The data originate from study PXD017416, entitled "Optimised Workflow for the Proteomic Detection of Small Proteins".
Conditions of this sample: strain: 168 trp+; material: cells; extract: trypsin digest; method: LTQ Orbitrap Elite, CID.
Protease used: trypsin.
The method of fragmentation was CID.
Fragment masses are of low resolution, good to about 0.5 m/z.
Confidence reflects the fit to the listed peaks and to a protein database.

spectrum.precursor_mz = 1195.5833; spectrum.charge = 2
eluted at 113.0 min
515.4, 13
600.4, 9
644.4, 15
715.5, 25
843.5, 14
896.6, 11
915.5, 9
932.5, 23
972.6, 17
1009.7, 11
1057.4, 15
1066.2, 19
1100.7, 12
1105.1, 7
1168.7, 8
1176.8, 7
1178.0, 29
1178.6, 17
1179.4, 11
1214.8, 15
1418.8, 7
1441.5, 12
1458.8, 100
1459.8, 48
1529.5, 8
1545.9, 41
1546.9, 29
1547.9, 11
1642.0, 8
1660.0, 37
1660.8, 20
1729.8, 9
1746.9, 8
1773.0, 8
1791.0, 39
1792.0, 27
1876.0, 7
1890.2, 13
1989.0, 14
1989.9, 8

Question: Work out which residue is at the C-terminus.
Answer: The residue is arginine (R).

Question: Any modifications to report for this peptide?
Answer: No modifications to list.

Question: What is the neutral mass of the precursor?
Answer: Subtract 1.00728 from the m/z and multiply the result by 2: 2389.152 Da.

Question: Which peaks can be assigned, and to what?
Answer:
* 515.4 = y4
* 600.4 = b5
* 644.4 = y5
* 715.5 = y6
* 843.5 = y7
* 915.5 = b8-NH3
* 932.5 = b8
* 972.6 = y8
* 1009.7 = y17(2+)
* 1066.2 = y18(2+)
* 1100.7 = y9
* 1176.8 = b10
* 1214.8 = y10
* 1418.8 = b12
* 1458.8 = y12
* 1459.8 = y12 iso1
* 1545.9 = y13
* 1546.9 = y13 iso1
* 1642.0 = y14-H2O
* 1660.0 = y14
* 1660.8 = y14 iso1
* 1729.8 = b15-NH3
* 1746.9 = b15
* 1773.0 = y15-H2O
* 1791.0 = y15
* 1792.0 = y15 iso1
* 1876.0 = b16
* 1890.2 = y16
* 1989.0 = b17
* 1989.9 = b17 iso1

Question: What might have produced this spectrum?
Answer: MQLQVMNSPFNQEQAELLNR
Reliability: very high, 99%

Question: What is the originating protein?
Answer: Sulfite reductase [NADPH] flavoprotein alpha-component (cysJ, O32214), residues 1 to 20.

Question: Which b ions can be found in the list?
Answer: b5, b8, b10, b12, b15, b16 and b17.

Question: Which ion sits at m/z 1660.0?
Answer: The m/z 1660.0 peak is y14, meaning the last 14 residues (NSPFNQEQAELLNR), charge 1+.